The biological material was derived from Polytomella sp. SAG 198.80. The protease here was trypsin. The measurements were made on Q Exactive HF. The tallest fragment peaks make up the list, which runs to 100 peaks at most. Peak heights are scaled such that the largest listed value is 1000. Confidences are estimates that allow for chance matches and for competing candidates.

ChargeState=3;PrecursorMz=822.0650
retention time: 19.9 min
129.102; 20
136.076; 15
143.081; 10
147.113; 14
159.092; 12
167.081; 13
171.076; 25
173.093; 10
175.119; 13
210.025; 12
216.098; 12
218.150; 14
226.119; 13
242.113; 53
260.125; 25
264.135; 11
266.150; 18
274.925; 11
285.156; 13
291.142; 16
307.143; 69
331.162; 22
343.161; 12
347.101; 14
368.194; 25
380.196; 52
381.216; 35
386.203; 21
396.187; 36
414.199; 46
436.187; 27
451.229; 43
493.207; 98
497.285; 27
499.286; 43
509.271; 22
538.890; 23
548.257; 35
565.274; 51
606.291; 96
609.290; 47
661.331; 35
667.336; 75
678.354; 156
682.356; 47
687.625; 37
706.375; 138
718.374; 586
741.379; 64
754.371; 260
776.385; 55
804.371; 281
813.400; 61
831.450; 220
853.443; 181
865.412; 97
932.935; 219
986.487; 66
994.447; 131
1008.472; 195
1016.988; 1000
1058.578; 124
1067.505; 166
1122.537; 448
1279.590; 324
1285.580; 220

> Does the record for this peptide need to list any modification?
No reportable modification.

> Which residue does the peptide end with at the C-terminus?
Lysine [K].

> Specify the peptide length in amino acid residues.
23 residues in total.

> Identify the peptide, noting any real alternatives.
STAATPAPVRNDDEWVSGTQYAK (near certain, 99%)

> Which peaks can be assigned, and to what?
147.11 (y1), 218.15 (y2), 381.22 (y3), 509.27 (y4), 667.34 (y6), 754.37 (y7), 853.44 (y8), 932.94 (y16++), 1016.99 (y18++), 1067.51 (y19++), 260.13 (b3), 331.16 (b4), 129.10 (y1-H2O), 1008.47 (y18-NH3++), 171.08 (b2-H2O), 242.11 (b3-H2O), 414.20 (b5-H2O), 1279.59 (b13-NH3), 143.08 (int(AA)), 173.09 (int(TA)), 266.15 (int(PAP)), 136.08 (Imm-Y), 159.09 (Imm-W)

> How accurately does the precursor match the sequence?
Using the theoretical m/z of 822.0628, one obtains an error of +2.7 ppm.

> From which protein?
Translocon-associated protein subunit alpha (PPAR00522_LOCUS22051, A0A7S0YXF5, Polytomella parva), residues 201 to 223.

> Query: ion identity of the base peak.
The signal at m/z 1016.988 corresponds to y18++, namely the last 18 residues (PAPVRNDDEWVSGTQYAK), charge 2+.

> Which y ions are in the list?
y1, y2, y3, y4, y6, y7, y8, y16, y18 and y19.